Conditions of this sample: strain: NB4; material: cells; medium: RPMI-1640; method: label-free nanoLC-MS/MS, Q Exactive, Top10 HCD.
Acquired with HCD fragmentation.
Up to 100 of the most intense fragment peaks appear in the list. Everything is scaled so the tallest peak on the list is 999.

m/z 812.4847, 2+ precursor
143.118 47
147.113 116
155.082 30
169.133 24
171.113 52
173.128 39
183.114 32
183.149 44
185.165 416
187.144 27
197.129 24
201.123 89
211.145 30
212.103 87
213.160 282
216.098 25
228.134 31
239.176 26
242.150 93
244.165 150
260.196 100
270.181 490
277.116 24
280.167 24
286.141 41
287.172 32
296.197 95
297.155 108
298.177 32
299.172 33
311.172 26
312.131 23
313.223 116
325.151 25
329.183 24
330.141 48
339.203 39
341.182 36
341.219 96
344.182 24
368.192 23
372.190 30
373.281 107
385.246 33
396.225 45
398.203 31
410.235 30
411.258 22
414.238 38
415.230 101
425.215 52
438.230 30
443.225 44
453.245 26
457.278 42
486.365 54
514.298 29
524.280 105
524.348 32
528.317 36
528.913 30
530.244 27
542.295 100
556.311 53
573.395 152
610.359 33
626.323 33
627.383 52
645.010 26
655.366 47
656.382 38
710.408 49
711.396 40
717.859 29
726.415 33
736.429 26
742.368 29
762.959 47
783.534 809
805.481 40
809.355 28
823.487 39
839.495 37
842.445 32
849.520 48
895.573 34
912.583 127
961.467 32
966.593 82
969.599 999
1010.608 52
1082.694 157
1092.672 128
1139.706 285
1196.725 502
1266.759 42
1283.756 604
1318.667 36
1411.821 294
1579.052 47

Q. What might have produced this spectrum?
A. {"VLGASGGIGQ[+0.9840]PLSLLLK": "99%"}

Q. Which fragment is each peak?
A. 147.11 (y1), 260.20 (y2), 373.28 (y3), 486.37 (y4), 573.40 (y5), 783.53 (y7), 912.58 (y8), 969.60 (y9), 1082.69 (y10), 1139.71 (y11), 1196.73 (y12), 1283.76 (y13), 1411.82 (y15), 762.96 (y16^2), 213.16 (b2), 270.18 (b3), 341.22 (b4), 542.30 (b7), 410.24 (b5-H2O), 524.28 (b7-H2O), 185.17 (a2), 313.22 (a4), 514.30 (a7), 143.12 (internal-LG-CO), 171.11 (internal-LG), 173.13 (internal-LS-CO), 183.11 (internal-LS-H2O), 183.15 (internal-PL-CO), 201.12 (internal-LS), 211.15 (internal-PL), 216.10 (internal-GAS), 228.13 (internal-GGI), 242.15 (internal-LGA), 280.17 (internal-PLS-H2O), 298.18 (internal-PLS), 329.18 (internal-LGAS), 411.26 (internal-PLSL), 524.35 (internal-PLSLL)

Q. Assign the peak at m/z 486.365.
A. For m/z 486.365, the assignment is y4: the last 4 residues (LLLK), charge 1+.

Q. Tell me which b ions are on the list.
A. b2, b3, b4 and b7.

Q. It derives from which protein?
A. Malate dehydrogenase, mitochondrial (MDH2, P40926), residues 29 to 45.